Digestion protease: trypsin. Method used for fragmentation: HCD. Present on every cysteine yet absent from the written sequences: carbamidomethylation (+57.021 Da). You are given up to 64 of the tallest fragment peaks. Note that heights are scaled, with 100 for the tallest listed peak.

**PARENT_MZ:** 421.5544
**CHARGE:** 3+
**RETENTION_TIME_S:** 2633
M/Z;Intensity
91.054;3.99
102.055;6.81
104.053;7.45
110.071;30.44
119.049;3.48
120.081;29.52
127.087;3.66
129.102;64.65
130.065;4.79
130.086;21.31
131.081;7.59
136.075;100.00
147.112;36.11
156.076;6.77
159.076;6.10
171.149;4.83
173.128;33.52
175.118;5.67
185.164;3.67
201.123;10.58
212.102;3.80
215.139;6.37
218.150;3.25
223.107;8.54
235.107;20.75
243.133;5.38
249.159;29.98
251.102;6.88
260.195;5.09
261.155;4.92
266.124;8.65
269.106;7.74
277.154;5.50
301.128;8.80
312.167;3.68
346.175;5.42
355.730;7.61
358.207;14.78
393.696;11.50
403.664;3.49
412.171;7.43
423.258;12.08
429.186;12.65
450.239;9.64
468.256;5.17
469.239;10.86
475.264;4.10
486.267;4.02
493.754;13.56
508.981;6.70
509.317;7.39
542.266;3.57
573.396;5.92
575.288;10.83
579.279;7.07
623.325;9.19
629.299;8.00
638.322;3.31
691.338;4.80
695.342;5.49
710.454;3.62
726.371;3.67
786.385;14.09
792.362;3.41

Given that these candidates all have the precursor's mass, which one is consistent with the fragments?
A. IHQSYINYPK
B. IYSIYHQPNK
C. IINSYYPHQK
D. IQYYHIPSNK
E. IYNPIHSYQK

Result: B, IYSIYHQPNK. Matches among the b and y ions: 3 for A, 13 for B, 2 for C, 4 for D and 4 for E.

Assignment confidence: high, 99%
Peak assignments:
Y immonium: 136.075
y1-H2O: 129.102
y1: 147.112
int(SI-CO): 173.128
H immonium: 110.071
a2: 249.159
y1-NH3: 130.086
y3: 358.207
y6: 786.385
y8^2: 493.754
int(YHQ): 429.186
y6^2: 393.696
y4-NH3: 469.239
y9^2: 575.288
int(SI): 201.123
y7^2: 450.239
y5: 623.325
int(YH): 301.128
int(HQ): 266.124
int(YS-CO): 223.107
y2^2: 131.081
int(YS): 251.102
b2: 277.154
b3-H2O: 346.175
y4-H2O: 468.256
y2: 261.155
y4: 486.267
int(PN): 212.102
y5^2: 312.167